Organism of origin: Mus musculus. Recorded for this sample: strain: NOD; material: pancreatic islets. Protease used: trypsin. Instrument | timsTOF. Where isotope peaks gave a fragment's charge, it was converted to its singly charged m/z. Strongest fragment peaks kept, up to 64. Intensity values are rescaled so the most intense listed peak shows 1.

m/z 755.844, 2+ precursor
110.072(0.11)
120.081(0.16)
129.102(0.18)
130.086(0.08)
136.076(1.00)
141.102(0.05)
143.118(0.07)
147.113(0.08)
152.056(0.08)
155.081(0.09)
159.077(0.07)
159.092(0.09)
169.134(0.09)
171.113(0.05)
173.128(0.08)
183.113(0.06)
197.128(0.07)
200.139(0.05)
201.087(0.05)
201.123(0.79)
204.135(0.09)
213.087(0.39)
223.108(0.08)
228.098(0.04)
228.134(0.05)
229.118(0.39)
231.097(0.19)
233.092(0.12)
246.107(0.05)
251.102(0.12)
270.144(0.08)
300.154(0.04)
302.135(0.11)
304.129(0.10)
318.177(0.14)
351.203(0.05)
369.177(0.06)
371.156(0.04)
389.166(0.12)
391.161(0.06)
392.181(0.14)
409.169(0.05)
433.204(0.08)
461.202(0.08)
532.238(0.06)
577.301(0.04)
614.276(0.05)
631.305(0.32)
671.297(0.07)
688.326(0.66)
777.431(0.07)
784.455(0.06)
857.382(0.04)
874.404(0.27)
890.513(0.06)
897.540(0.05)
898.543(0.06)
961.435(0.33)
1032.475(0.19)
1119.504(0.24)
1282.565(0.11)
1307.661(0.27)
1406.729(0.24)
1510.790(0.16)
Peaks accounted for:
mz,ion
147.113,y1 +K
204.135,y2 +G
318.177,y3 +N
433.204,y4 +D
631.305,y6 +PT
688.326,y7 +G
874.404,y8 +W
961.435,y9 +S
1032.475,y10 +A
1119.504,y11 +S
1282.565,y12 +Y
229.118,b2 +DI
392.181,b3 +Y
129.102,y1-H2O
130.086,y1-NH3
614.276,y6-NH3
671.297,y7-NH3
857.382,y8-NH3
461.202,b4-H2O
532.238,b5-H2O
201.123,a2
155.081,internal GP
159.077,internal SA
223.108,internal YS-CO
228.098,internal SAS-H2O
233.092,internal YS-H2O
246.107,internal SAS
251.102,internal YS
371.156,internal GPTD
409.169,internal YSAS
136.076,immonium Y
159.092,immonium W
Putative peptide: DIYSASWGPTDNGK
Posterior probability: 99%
Monoisotopic mass: 1509.6736 Da; Matched intensity: 66%; Bond coverage: 11 of 13; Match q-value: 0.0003; From protein: Neuroendocrine convertase 2 (Pcsk2, P21661); Residues: 262-275; Taxon: Mus musculus; Observed mass: 1509.673 Da; Residues the ladder does not order: D1-I2, P9-T10